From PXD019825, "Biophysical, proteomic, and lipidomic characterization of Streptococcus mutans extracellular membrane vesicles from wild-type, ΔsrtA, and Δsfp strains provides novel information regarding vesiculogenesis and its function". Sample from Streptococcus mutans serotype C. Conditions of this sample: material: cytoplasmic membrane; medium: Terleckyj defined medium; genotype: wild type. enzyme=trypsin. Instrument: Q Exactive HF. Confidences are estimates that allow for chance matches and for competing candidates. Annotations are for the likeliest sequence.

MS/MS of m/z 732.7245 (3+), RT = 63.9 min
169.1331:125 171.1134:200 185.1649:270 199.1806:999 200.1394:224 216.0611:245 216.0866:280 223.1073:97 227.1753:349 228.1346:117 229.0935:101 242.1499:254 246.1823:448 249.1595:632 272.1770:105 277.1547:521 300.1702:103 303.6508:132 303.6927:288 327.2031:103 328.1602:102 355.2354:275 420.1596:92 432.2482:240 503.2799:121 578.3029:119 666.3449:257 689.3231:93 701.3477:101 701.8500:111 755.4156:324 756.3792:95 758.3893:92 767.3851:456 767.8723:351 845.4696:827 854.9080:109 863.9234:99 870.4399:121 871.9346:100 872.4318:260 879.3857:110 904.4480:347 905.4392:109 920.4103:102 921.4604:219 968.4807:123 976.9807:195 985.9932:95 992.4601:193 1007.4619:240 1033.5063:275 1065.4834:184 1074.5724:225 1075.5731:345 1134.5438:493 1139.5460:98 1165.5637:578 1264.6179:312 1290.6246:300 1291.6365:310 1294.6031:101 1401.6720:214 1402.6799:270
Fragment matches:
m/z 246.1823: y2+
m/z 432.2482: y4+
m/z 503.2799: y5+
m/z 666.3449: y6+
m/z 767.3851: y7+
m/z 904.4480: y8+
m/z 1165.5637: y10+
m/z 1264.6179: y11+
m/z 1401.6720: y12+
m/z 701.3477: y12++
m/z 871.9346: y15++
m/z 921.4604: y16++
m/z 227.1753: b2+
m/z 355.2354: b3+
m/z 1033.5063: y9-H2O+
m/z 976.9807: y17-NH3++
m/z 199.1806: a2+
m/z 328.1602: VNN internal
m/z 701.8500: y12++ isotope
m/z 1402.6799: y12+ isotope
Peptide call: ILQVNNLHVNFHTYAGEVK (near certain, 99%)
Modifications: none
Chemical formula: C100H154N28O28
Matched intensity: 39%
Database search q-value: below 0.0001
Precursor neutral mass: 2195.152 Da